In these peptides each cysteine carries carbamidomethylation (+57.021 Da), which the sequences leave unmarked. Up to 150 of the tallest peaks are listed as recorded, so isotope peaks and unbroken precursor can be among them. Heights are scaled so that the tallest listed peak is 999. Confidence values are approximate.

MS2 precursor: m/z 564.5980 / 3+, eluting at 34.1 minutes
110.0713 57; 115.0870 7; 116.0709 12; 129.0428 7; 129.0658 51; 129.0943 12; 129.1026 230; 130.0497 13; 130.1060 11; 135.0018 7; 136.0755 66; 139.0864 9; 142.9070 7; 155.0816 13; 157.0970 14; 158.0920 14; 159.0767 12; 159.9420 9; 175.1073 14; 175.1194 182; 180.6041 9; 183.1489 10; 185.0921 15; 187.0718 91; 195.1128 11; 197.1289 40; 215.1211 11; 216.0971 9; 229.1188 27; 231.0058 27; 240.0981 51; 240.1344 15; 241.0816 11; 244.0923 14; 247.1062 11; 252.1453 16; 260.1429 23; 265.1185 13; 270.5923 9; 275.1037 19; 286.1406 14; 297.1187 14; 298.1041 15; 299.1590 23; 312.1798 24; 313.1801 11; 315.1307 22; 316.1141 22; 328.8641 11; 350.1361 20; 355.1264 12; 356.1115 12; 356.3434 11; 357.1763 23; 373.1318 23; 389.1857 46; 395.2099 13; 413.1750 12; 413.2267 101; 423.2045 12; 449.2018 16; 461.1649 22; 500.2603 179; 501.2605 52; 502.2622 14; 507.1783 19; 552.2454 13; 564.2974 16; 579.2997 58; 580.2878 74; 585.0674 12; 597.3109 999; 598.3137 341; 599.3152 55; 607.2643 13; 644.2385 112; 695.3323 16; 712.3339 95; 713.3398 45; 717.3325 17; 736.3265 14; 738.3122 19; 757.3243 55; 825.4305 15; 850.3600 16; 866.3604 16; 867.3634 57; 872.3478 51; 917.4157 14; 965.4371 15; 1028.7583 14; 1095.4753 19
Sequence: MKEYGEQIDPSTHR selected as M+1
ID confidence: 0.65
Other candidates: MKEYGEQ[Deamidated]IDPSTHR [0.25]
The extra dalton could be deamidation or an isotope peak.
Source protein: Protein canopy homolog 2 (CNPY2, Q9Y2B0)
Residues: 89-102
Neutral mass: 1690.772 Da (M+1 peak)
Labelled peaks, taking the likeliest candidate: 597.3109 [y5]; 598.3137 [y5 isotope]; 175.1194 [y1]; 500.2603 [y4]; 413.2267 [y3]; 712.3339 [y6]; 187.0718 [internal GE]; 580.2878 [y5-NH3]; 136.0755 [Y immonium]; 579.2997 [y5-H2O]; 110.0713 [H immonium]; 599.3152 [y5 2nd isotope]; 501.2605 [y4 isotope]; 389.1857 [b3]; 713.3398 [y6 isotope]; 229.1188 [internal ID]; 312.1798 [y2]; 260.1429 [b2]; 357.1763 [internal QID]; 299.1590 [y5++]; 315.1307 [internal GEQ]; 350.1361 [internal EYG]; 738.3122 [b6]; 825.4305 [y7]; 185.0921 [internal PS]; 158.0920 [y1-NH3]; 286.1406 [internal PST]; 297.1187 [internal GEQ-H2O]; 502.2622 [y4 2nd isotope]; 157.0970 [internal PS-CO]; 552.2454 [b4]; 395.2099 [y3-H2O]; 159.0767 [internal GE-CO]; 313.1801 [y2 isotope]

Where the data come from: The sample comes from Homo sapiens. The protein sample was treated with trypsin for digestion. Fragment ions were generated by HCD.